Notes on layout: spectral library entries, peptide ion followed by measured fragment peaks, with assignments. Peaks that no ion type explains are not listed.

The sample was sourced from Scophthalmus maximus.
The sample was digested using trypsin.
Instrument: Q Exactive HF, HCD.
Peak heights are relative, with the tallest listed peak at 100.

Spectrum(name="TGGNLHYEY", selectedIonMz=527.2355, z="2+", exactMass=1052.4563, peak_list=[(110.071,100,"immonium H"),(131.081,51,"a2"),(136.076,62,"immonium Y"),(159.076,63,"b2"),(182.081,51,"y1"),(293.113,29,"y2-H2O"),(422.216,15,"internal-GNLH"),(580.285,16,"b6"),(611.247,24,"y4"),(726.327,8,"b7-NH3"),(743.349,17,"b7"),(872.391,16,"b8"),(895.396,27,"y7"),(952.415,47,"y8")])
Probability correct: 99%

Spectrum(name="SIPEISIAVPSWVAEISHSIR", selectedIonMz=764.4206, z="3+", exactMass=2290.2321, peak_list=[(110.071,5,"immonium H"),(159.092,19,"immonium W"),(173.128,52,"a2"),(175.119,11,"y1"),(185.092,5,"internal-PS"),(199.108,19,"internal-PE-CO"),(201.123,18,"b2"),(227.103,87,"internal-PE"),(272.160,22,"internal-SIA"),(340.186,39,"internal-IPE"),(371.230,11,"internal-SIAV"),(375.236,6,"y3"),(385.247,5,"internal-ISIA"),(409.209,20,"b4-H2O"),(427.218,20,"b4"),(512.298,10,"y4"),(522.294,12,"b5-H2O"),(540.302,5,"b5"),(599.328,21,"y5"),(611.341,18,"internal-PEISIA"),(670.317,6,"internal-PSWVAE"),(682.368,6,"y12-H2O^2+"),(691.365,100,"y12^2+"),(697.714,50,"y19^3+"),(712.409,13,"y6"),(740.900,24,"y13^2+"),(741.401,28,"y13^2+ isotope"),(776.418,27,"y14^2+"),(832.961,11,"y15^2+"),(841.453,19,"y7"),(876.478,34,"y16^2+"),(912.490,39,"y8"),(933.020,15,"y17^2+"),(1011.562,20,"y9"),(1046.060,7,"y19^2+"),(1197.634,5,"y10"),(1267.639,9,"y11-NH3"),(1284.668,6,"y11"),(1381.725,81,"y12"),(1480.785,7,"y13"),(1551.818,6,"y14")])
Probability correct: 99%

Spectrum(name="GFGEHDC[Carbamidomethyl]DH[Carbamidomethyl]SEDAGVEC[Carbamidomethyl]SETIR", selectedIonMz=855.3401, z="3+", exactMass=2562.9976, peak_list=[(110.071,15,"immonium H"),(175.119,17,"y1"),(177.102,29,"a2"),(205.097,12,"b2"),(262.119,13,"b3"),(389.250,11,"y3"),(528.220,10,"b5"),(556.696,35,"b9^2+"),(591.206,9,"b10-H2O^2+"),(600.213,31,"b10^2+"),(605.323,24,"y5"),(643.239,8,"b6"),(655.727,25,"b11-H2O^2+"),(664.733,36,"b11^2+"),(713.244,21,"b12-H2O^2+"),(722.247,100,"b12^2+"),(748.761,9,"b13-H2O^2+"),(757.765,66,"b13^2+"),(765.353,43,"y6"),(777.261,8,"b14-H2O^2+"),(777.769,9,"b14-H2O^2+ isotope"),(786.276,72,"b14^2+"),(823.857,12,"y14^2+"),(835.812,35,"b15^2+"),(849.341,61,"prec-H2O^3+"),(894.400,96,"y7"),(900.334,20,"b16^2+"),(918.307,8,"b8"),(993.466,23,"y8"),(1018.891,14,"y17^2+"),(1050.490,76,"y9"),(1087.435,22,"y18^2+"),(1121.524,51,"y10"),(1180.463,16,"y20^2+"),(1236.551,39,"y11"),(1365.582,17,"y12"),(1452.631,28,"y13")])
Probability correct: 90%

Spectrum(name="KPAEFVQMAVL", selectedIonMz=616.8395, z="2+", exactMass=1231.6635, peak_list=[(120.081,88,"immonium F"),(132.102,24,"y1"),(213.160,10,"y2-H2O"),(231.170,34,"y2"),(284.198,13,"y3-H2O"),(400.717,30,"b7^2+"),(466.241,14,"b8^2+"),(501.759,15,"b9^2+"),(672.368,19,"b6"),(800.431,61,"b7"),(931.476,40,"b8"),(974.518,12,"a9"),(1002.507,100,"b9"),(1101.582,22,"b10")])
Probability correct: 99%